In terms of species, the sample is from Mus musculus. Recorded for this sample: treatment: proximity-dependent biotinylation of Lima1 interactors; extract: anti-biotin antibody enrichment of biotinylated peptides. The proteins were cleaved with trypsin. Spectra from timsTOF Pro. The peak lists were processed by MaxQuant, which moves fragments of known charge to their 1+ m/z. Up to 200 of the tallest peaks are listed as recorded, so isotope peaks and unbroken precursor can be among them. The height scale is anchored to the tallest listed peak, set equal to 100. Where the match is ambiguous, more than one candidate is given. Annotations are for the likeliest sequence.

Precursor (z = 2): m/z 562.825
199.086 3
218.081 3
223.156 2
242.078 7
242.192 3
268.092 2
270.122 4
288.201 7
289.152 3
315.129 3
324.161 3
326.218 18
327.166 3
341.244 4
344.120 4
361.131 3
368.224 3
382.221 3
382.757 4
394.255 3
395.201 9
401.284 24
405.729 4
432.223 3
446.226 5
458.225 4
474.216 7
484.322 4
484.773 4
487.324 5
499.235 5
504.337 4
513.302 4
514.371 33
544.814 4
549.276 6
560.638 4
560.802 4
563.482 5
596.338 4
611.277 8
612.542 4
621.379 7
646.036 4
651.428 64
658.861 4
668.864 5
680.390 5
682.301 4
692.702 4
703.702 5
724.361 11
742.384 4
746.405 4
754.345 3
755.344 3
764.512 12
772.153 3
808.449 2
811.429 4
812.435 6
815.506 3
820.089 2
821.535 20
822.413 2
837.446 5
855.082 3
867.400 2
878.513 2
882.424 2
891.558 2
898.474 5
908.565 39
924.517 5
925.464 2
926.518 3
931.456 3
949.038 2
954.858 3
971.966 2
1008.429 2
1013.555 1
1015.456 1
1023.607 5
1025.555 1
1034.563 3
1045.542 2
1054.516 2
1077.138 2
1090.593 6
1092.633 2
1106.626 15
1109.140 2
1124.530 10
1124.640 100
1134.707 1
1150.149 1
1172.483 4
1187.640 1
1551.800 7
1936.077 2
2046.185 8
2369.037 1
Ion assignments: prec = 1124.640; y(5) = 651.428; y(8) = 908.565; y(4) = 514.371; y(3) = 401.284; y(7) = 821.535; y(5)^2+ = 326.218; y(6) = 764.512; b(7) = 724.361; int. SGIH = 395.201; b(6) = 611.277; y(2) = 288.201; b(5) = 474.216; b(8) = 837.446; y(9) = 1023.607; a(5) = 446.226; y(6)^2+ = 382.757; b(4) = 361.131
Suggested sequence: TDSGIHIILR
Chance of being right: 0.99
Modified residues: none
Monoisotopic mass: 1123.6350 Da
Share of listed intensity explained: 55%
Backbone bonds with an ion: 8 of 9
From protein: Peptidyl-prolyl cis-trans isomerase NIMA-interacting 1 (Pin1, Q9QUR7)
Protein positions: 154-163
Species: Mus musculus
Cleavage: one end was not made by the enzyme
Stretches of unproven order: L9-R10